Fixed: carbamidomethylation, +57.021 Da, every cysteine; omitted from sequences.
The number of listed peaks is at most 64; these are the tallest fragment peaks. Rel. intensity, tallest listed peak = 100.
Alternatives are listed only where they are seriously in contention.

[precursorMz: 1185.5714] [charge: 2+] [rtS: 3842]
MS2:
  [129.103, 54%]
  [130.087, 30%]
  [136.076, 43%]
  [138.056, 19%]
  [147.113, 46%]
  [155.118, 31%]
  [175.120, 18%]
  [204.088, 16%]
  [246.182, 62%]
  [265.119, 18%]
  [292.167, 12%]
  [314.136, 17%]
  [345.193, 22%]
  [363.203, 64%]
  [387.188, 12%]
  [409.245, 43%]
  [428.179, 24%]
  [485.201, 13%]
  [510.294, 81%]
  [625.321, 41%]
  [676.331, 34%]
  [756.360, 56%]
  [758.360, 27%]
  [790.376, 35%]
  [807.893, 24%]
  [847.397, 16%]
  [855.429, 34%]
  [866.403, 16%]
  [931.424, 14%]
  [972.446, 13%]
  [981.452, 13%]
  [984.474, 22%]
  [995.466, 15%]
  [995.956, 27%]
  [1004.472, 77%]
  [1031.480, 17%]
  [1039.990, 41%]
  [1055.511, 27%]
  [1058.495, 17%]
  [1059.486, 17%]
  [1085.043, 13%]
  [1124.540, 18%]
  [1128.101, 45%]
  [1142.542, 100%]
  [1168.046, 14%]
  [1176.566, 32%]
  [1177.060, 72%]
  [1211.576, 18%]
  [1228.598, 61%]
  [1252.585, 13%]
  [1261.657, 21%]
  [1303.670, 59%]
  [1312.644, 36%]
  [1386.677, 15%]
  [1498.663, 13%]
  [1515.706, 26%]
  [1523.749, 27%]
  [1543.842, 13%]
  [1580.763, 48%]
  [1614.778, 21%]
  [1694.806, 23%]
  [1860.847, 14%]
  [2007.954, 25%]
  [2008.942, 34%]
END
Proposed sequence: KYAPSENGPNGISAEVMDTYVK, 0.99
Modifications: none
Formula: C103H160N26O36S
Calculated monoisotopic mass: 2369.1209 Da
Precursor error: +3.1 ppm
Explained intensity: 84%
Precursor neutral mass: 2369.128 Da
Residues whose order the peaks leave open: K1-Y2, P4-E6, P9-N10, G11-I12
Labelled peaks: [(129.103, "y1-H2O"), (130.087, "y1-NH3"), (136.076, "Y immonium"), (147.113, "y1"), (246.182, "y2"), (265.119, "TY internal"), (292.167, "b2"), (314.136, "PSE internal"), (345.193, "b3-H2O"), (363.203, "b3"), (387.188, "SAEV internal"), (409.245, "y3"), (428.179, "PSEN internal"), (485.201, "PSENG internal"), (510.294, "y4"), (625.321, "y5"), (676.331, "b6"), (756.360, "y6"), (758.360, "b15++"), (790.376, "b7"), (807.893, "b16++"), (847.397, "b8"), (855.429, "y7"), (972.446, "b19-H2O++"), (981.452, "b19++"), (984.474, "y8"), (995.466, "y19-H2O++"), (995.956, "y19-NH3++"), (1004.472, "y19++"), (1031.480, "y20-NH3++"), (1039.990, "y20++"), (1055.511, "y9"), (1058.495, "b10"), (1124.540, "y10-H2O"), (1142.542, "y10"), (1176.566, "prec-H2O++"), (1177.060, "prec-NH3++"), (1211.576, "b12-NH3"), (1228.598, "b12"), (1312.644, "y12"), (1386.677, "b14"), (1515.706, "b15"), (1523.749, "y14"), (1580.763, "y15"), (1614.778, "b16"), (1694.806, "y16"), (1860.847, "b18"), (2007.954, "y19"), (2008.942, "y19 13C")]

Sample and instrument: Organism(s): Homo sapiens. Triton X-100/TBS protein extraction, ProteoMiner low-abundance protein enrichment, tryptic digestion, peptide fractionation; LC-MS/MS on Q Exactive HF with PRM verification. The peptides result from digestion with trypsin. The data were collected using HCD fragmentation.